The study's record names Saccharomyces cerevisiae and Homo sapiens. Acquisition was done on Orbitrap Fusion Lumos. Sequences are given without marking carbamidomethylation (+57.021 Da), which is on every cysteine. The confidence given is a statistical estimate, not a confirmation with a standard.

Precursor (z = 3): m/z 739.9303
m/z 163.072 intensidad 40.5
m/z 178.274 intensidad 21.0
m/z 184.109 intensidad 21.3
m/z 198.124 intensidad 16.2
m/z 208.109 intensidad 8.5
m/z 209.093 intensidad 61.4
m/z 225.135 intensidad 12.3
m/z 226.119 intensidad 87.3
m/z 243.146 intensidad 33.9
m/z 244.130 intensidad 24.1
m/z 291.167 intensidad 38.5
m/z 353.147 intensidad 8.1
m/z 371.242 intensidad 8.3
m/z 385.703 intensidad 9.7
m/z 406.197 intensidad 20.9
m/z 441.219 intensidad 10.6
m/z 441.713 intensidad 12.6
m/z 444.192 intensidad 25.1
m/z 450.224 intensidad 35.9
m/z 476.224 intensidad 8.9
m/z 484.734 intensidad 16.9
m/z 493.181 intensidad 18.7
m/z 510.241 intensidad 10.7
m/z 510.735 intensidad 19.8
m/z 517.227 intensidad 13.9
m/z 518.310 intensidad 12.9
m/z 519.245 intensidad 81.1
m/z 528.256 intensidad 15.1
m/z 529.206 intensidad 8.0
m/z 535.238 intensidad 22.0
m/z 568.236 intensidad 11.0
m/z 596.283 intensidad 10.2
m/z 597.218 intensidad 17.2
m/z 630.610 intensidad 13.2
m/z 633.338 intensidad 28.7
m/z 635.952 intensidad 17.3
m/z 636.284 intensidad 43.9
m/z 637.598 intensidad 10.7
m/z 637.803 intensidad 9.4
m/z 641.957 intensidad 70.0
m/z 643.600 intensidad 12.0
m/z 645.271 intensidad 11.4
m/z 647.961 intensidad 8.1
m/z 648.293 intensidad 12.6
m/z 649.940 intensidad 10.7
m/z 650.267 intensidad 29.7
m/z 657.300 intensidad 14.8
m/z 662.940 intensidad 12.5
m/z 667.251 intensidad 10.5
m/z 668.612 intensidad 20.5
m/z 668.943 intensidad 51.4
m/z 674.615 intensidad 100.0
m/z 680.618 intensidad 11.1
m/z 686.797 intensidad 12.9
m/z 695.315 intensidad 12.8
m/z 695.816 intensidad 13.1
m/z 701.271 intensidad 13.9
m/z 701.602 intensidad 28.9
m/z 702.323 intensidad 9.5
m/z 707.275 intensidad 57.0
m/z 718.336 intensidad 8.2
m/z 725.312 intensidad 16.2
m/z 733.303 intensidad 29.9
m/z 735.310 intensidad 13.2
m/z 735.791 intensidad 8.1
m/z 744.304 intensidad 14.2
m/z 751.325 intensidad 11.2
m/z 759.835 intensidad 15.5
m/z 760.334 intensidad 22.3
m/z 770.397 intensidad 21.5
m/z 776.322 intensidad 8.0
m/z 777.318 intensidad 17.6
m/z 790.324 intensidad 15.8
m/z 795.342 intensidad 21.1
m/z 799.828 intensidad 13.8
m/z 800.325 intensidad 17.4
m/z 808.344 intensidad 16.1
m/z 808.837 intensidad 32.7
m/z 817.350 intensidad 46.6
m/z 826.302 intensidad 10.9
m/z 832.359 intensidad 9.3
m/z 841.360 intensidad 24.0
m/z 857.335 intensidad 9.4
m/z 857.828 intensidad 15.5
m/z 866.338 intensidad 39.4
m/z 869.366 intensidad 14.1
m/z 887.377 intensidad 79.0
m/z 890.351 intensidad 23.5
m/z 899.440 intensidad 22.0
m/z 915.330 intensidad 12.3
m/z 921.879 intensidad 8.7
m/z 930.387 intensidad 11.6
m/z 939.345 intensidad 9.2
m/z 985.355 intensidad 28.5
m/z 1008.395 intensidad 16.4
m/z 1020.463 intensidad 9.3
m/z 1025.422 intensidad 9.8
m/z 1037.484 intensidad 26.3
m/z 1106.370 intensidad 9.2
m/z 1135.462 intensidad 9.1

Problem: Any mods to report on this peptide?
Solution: Yes - phosphorylation on S8, phosphorylation on S9 and phosphorylation on T12.

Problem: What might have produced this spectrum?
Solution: NKKFDHES(+79.97)S(+79.97)PGT(+79.97)DEDKSG, 99%

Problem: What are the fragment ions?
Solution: b2-NH3 (226.119), y9-H3PO4 (887.377), precursor-H3PO4^3+ (707.275), y2 (163.072), y3 (291.167), b7^2+ (450.224), b2 (243.146), y7-H3PO4 (733.303), y6 (650.267), b5 (633.338), y9 (985.355), y9-H3PO4^2+ (444.192), b7 (899.440), y5 (535.238), b6 (770.397), y4 (406.197), y9^2+ (493.181), b8-H3PO4^2+ (484.734), y8-H3PO4 (790.324), KFDH internal (528.256), y5-H2O (517.227), b4 (518.310), b7-NH3^2+ (441.713), b15-H3PO4^2+ (915.330), b2-H2O (225.135), b11-H3PO4^2+ (645.271), b9-H3PO4^2+ (568.236), b7-H2O^2+ (441.219), b6^2+ (385.703), y16-H3PO4^2+ (939.345), b9-H3PO4 (1135.462), b3 (371.242), FDHE internal (529.206)

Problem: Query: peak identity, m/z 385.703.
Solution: m/z 385.703 corresponds to b6^2+, i.e. the first 6 residues (NKKFDH), charge 2+.

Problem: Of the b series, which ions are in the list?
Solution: b2, b3, b4, b5, b6 and b7.

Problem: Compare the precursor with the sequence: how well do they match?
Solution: Against the calculated m/z of 739.9307, the error is -0.5 ppm.

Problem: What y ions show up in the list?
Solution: y2, y3, y4, y5, y6 and y9.